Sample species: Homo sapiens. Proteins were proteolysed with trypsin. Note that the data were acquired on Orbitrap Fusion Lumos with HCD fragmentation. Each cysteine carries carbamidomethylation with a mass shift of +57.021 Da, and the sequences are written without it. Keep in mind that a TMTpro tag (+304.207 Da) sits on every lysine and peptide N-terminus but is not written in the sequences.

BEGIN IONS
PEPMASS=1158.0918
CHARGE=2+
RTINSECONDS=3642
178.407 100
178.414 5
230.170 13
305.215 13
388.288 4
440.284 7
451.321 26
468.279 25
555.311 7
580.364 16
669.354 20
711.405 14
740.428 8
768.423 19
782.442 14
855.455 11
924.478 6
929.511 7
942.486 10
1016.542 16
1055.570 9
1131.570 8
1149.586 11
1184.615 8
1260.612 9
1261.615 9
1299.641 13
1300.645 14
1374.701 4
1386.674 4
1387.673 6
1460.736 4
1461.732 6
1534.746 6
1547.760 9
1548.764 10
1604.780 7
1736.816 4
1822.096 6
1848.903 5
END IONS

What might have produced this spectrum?
1. YSNVSSIEDSFAMEK [0.99]

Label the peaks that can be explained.
451.321	y(1)
580.364	y(2)
711.405	y(3)
782.442	y(4)
929.511	y(5)
1016.542	y(6)
1131.570	y(7)
1260.612	y(8)
1460.736	y(10)
1547.760	y(11)
468.279	b(1)
555.311	b(2)
669.354	b(3)
768.423	b(4)
855.455	b(5)
942.486	b(6)
1055.570	b(7)
1184.615	b(8)
1299.641	b(9)
1386.674	b(10)
1604.780	b(12)
924.478	b(6)-H2O
440.284	a(1)
740.428	a(4)
1149.586	precursor-NH3^2+
305.215	intact tag
1261.615	y(8) iso1
1300.645	b(9) iso1
1387.673	b(10) iso1
1461.732	y(10) iso1
1548.764	y(11) iso1

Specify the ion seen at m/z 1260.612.
The signal at m/z 1260.612 is annotated y(8): the last 8 residues (EDSFAMEK), charge 1+.